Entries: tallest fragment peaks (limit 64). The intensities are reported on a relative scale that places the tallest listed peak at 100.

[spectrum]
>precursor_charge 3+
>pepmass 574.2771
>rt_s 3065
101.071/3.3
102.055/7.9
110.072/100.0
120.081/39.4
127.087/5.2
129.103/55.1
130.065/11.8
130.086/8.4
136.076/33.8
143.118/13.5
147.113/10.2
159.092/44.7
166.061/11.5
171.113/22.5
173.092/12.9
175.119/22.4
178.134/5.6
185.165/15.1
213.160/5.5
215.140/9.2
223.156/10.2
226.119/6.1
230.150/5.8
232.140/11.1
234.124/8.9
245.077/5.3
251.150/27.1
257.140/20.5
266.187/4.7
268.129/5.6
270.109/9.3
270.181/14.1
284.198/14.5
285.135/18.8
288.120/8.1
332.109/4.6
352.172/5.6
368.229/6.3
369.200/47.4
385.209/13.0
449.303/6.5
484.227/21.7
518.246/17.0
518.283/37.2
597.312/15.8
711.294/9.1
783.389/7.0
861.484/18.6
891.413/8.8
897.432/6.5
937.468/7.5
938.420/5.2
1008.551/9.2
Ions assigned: y1 +R (175.119), y2 +G (232.140), y3 +H (369.200), y4 +D (484.227), y5 +L (597.312), y6 +W (783.389), y7 +N (897.432), b2 +LH (251.150), b6 (711.294), b8 +LN (938.420), y3-NH3 (352.172), a2 (223.156), internal TDD (332.109), imm(E) (102.055), imm(H) (110.072), imm(W) (159.092)
Potential peptides:
#1 LHTDDELNWLDHGR (99%)
PTMs: none | Chemical formula: C74H109N23O25 | Intensity explained: 40% | Neutral mass: 1719.809 Da

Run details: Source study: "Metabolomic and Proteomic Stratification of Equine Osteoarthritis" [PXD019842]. Species: Equus caballus. The digesting enzyme was trypsin. Instrument | Q Exactive.